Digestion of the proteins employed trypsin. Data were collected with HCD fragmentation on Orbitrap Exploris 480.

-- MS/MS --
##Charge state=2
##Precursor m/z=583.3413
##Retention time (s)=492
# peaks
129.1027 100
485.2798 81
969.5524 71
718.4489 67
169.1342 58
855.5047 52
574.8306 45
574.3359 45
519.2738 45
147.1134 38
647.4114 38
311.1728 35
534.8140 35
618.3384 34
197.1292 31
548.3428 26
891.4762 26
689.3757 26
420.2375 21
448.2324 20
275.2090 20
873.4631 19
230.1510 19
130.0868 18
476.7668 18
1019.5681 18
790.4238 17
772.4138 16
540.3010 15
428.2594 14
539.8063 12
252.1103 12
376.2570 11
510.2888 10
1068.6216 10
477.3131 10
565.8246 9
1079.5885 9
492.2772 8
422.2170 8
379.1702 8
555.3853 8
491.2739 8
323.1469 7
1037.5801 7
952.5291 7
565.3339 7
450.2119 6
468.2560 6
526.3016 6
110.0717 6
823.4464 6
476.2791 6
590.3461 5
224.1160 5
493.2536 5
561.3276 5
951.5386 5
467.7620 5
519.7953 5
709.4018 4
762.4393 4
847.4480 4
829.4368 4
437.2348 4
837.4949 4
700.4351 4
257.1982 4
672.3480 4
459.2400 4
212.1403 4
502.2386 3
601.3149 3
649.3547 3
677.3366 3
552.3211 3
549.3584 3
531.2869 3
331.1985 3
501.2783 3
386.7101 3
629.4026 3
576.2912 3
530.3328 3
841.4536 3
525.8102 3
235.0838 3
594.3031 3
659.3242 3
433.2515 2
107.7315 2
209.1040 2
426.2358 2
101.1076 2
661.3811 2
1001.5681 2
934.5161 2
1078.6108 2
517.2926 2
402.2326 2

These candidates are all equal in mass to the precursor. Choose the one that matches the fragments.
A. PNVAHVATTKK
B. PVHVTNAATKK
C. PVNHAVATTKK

Candidate C.

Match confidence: near certain, 99%
Assignments:
y1: 147.11
y2: 275.21
y3: 376.26
y5: 548.34
y6: 647.41
y7: 718.45
y8: 855.50
y8++: 428.26
y9: 969.55
y9++: 485.28
y10: 1068.62
y10++: 534.81
b2: 197.13
b3: 311.17
b4: 448.23
b5: 519.27
b6: 618.34
b7: 689.38
b8: 790.42
b9: 891.48
b10: 1019.57
b10++: 510.29
y1-H2O: 129.10
y1-NH3: 130.09
y2-H2O: 257.20
y5-H2O: 530.33
y6-H2O: 629.40
y7-H2O: 700.44
y8-H2O: 837.49
y9-H2O: 951.54
y9-NH3: 952.53
y9-H2O++: 476.28
y9-NH3++: 476.77
y10-H2O++: 525.81
y10-NH3++: 526.30
b5-NH3: 502.24
b6-NH3: 601.31
b7-NH3: 672.35
b8-H2O: 772.41
b8-H2O++: 386.71
b9-H2O: 873.46
b9-H2O++: 437.23
b10-H2O++: 501.28
a2: 169.13
a4: 420.24
a5: 491.27
a6: 590.35
a7: 661.38
p-H2O++: 574.34
p-NH3++: 574.83
internal-HA: 209.10
internal-TK-H2O: 212.14
internal-NH-CO: 224.12
internal-TK: 230.15
internal-NH: 252.11
internal-NHA: 323.15
internal-TTK: 331.20
internal-VNHA: 422.22
imm. K: 101.11
imm. H: 110.07